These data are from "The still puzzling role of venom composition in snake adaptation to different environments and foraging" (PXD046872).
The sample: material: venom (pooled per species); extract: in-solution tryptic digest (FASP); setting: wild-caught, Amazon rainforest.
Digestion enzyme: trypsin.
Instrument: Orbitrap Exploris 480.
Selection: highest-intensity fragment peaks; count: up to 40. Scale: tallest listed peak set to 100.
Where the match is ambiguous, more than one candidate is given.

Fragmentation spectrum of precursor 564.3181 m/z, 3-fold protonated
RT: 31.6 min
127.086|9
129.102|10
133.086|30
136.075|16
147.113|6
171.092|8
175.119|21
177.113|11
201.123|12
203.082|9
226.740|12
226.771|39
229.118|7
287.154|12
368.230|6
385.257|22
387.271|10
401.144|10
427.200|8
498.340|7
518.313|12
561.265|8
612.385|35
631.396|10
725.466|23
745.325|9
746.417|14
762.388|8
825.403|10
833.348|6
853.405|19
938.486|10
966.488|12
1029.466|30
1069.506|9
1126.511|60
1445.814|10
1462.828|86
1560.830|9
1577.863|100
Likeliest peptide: IDNRPPC[Carbamidomethyl]ILNIPLR
Est. probability: 99%
Formula: C74H127N23O20S | Calculated mass: 1689.9348 Da | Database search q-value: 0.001 | Observed mass: 1689.932 Da | Cleavage: one end was not made by the enzyme | Order not shown by the fragments: N3-C7, P12-L13
Annotated peaks: 175.119 y1, 201.123 a2, 229.118 b2, 368.230 y3-NH3, 385.257 y3, 427.200 b7(2+), 498.340 y4, 612.385 y5, 725.466 y6, 825.403 a7, 853.405 b7, 938.486 a8, 966.488 b8, 1445.814 y12-NH3, 1462.828 y12, 1560.830 y13-NH3, 1577.863 y13